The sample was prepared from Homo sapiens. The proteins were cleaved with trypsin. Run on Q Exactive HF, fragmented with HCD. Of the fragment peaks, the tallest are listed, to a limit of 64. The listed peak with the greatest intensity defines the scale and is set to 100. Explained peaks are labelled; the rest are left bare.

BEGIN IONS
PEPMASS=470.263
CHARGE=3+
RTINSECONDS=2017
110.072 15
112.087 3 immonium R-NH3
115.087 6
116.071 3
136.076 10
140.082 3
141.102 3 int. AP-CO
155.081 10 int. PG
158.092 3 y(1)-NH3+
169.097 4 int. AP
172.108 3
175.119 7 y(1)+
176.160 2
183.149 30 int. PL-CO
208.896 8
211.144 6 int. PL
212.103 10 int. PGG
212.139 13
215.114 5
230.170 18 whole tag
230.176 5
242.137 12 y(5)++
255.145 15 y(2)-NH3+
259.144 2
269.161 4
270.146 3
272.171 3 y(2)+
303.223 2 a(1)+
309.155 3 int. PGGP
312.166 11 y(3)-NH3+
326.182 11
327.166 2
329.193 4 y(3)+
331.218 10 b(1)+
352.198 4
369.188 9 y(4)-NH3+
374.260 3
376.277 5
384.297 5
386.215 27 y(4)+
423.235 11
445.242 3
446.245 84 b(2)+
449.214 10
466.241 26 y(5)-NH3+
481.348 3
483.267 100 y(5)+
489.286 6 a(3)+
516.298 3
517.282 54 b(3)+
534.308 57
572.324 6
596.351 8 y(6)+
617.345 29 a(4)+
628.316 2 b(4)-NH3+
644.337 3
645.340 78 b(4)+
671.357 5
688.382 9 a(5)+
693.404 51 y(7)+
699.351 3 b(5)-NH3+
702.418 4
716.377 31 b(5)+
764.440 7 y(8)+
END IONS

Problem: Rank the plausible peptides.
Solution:
* [TMT6plex]-TDAQAPLPGGPR 99%

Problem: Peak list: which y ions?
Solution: y1, y2, y3, y4, y5, y6, y7 and y8.

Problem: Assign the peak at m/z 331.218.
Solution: The annotation at m/z 331.218 is b(1)+, which stands for the first residue (T), charge 1+.